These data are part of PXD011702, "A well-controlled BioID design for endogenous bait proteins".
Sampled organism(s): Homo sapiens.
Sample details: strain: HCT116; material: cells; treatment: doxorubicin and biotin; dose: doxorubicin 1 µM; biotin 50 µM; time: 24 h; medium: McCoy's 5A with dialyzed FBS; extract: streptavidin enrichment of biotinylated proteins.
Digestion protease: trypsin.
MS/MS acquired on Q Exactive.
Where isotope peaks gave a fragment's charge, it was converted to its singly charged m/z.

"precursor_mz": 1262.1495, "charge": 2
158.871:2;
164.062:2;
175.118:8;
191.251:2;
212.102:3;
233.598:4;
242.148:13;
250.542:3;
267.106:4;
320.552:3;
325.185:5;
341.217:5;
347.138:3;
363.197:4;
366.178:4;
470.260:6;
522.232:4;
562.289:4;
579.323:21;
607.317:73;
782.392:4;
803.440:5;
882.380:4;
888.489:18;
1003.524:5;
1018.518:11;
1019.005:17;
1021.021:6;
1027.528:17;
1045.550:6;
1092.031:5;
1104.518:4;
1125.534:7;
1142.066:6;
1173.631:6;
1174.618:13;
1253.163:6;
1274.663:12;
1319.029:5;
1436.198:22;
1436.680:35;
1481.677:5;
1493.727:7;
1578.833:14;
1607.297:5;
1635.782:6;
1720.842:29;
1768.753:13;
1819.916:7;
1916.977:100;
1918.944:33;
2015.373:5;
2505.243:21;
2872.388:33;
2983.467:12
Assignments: 175.118 y1; 242.148 b2; 267.106 internal EH; 341.217 b3; 366.178 internal VEH; 470.260 b4; 579.323 a5; 607.317 b5; 803.440 b7; 888.489 y7; 1003.524 y8; 1018.518 y18-H2O²⁺; 1019.005 y18-NH3²⁺; 1027.528 y18²⁺; 1092.031 y19²⁺; 1173.631 y10; 1253.163 p-H2O²⁺; 1274.663 y11; 1635.782 b15; 1720.842 y15; 1819.916 y16; 1916.977 y17
Candidate: LQVEHPVTECITGLDLVQEMIR - highly likely